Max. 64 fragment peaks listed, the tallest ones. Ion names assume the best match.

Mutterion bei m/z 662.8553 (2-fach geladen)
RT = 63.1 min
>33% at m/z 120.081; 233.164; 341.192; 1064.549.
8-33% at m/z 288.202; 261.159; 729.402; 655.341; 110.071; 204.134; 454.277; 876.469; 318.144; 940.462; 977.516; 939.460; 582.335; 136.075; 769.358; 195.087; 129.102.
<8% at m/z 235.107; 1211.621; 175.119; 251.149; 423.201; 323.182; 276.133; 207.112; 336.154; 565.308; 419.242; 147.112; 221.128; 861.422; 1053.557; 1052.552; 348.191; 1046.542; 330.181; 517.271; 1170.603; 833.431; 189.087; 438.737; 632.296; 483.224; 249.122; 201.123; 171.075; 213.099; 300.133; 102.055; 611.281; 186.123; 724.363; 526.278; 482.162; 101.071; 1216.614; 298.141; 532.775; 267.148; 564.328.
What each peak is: Imm-F 120.081; a2 233.164; y3 341.192; y9 1064.549; b2 261.159; y6 729.402; Imm-H 110.071; y2 204.134; y4 454.277; y7 876.469; int(FST-H2O) 318.144; y8 977.516; y5 582.335; int(HG) 195.087; y1-H2O 129.102; int(FS) 235.107; y10 1211.621; int(LH) 251.149; int(FFQ) 423.201; y3-H2O 323.182; int(FQ) 276.133; int(FS-CO) 207.112; int(FST) 336.154; y5-NH3 565.308; y1 147.112; int(TF-CO) 221.128; b3 348.191; y9-H2O 1046.542; b3-H2O 330.181; int(ST) 189.087; y7++ 438.737; int(FSTF) 483.224; int(TF) 249.122; int(ST-H2O) 171.075; y2-H2O 186.123; int(FQLH) 526.278; Imm-Q 101.071; y9++ 532.775
Best hit: IFSTFFQLHGK
Estimated confidence: secure
Modified residues: none | Intensity explained: 76% | Backbone bonds with an ion: 10 of 10 | Order not shown by the fragments: none

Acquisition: The sample is from Drosophila melanogaster. Digestion protease: trypsin. MS/MS on Q Exactive, fragmentation by HCD.